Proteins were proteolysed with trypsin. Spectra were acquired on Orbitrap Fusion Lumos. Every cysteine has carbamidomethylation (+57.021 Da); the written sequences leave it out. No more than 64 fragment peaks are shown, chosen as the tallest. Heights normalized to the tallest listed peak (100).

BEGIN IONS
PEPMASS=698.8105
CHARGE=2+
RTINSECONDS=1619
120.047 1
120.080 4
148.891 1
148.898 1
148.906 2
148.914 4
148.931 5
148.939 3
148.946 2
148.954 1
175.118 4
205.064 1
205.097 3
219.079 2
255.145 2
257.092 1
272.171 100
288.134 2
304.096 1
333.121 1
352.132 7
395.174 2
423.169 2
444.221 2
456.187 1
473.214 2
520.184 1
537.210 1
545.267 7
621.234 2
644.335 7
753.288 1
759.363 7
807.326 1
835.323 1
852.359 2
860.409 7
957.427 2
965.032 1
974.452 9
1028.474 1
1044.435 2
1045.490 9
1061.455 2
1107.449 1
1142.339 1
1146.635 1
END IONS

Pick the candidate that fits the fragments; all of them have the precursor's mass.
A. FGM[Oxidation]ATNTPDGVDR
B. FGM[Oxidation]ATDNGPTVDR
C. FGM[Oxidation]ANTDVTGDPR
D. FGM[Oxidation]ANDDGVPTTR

Select C (FGM[Oxidation]ANTDVTGDPR). The counts of b and y ions that match are 7 for A, 8 for B, 15 for C and 8 for D.

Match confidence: confident
Annotated peaks: 120.080 = F immonium, 175.118 = y1, 205.064 = int. GM[Oxidation], 205.097 = b2, 219.079 = int. M[Oxidation]A, 255.145 = y2-17, 272.171 = y2, 288.134 = b3-64, 333.121 = int. M[Oxidation]AN, 352.132 = b3, 395.174 = a4, 423.169 = b4, 444.221 = y4, 473.214 = b5-64, 520.184 = b5-17, 537.210 = b5, 545.267 = y5, 621.234 = b6-17, 644.335 = y6, 753.288 = b7, 759.363 = y7, 835.323 = b8-17, 852.359 = b8, 860.409 = y8, 957.427 = y9-17, 974.452 = y9, 1045.490 = y10, 1061.455 = b11-64, 1107.449 = b11-18